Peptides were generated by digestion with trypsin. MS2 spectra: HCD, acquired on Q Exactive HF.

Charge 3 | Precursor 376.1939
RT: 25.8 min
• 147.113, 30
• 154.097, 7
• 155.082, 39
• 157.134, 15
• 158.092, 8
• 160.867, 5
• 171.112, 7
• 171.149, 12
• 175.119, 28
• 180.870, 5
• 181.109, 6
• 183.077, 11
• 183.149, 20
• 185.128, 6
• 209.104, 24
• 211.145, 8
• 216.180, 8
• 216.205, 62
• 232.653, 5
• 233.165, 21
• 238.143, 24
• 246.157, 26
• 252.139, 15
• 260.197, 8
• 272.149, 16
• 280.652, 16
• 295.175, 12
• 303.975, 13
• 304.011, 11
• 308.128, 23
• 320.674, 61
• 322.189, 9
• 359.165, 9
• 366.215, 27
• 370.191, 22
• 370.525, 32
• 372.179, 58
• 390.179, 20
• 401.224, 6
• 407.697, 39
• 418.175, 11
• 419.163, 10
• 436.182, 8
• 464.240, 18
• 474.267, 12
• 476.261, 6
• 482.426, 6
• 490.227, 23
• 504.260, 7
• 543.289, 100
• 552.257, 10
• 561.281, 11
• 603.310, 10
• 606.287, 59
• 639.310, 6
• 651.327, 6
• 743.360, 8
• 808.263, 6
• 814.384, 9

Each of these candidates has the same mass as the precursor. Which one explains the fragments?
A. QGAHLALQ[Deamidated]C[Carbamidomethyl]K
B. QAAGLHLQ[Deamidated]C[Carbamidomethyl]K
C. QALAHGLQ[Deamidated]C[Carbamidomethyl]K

C - QALAHGLQ[Deamidated]C[Carbamidomethyl]K.

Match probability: 98%
Peak annotations:
  147.113 y1
  436.182 y3
  606.287 y5
  743.360 y6
  372.179 y6^2
  814.384 y7
  407.697 y7^2
  464.240 y8^2
  418.175 y3-H2O
  419.163 y3-NH3
  183.077 b2-NH3
  295.175 b3-H2O
  366.215 b4-H2O
  504.260 b5-NH3
  252.139 b5-H2O^2
  561.281 b6-NH3
  280.652 b6-H2O^2
  370.191 prec-H2O^3
  370.525 prec-NH3^3
  322.189 internal LAH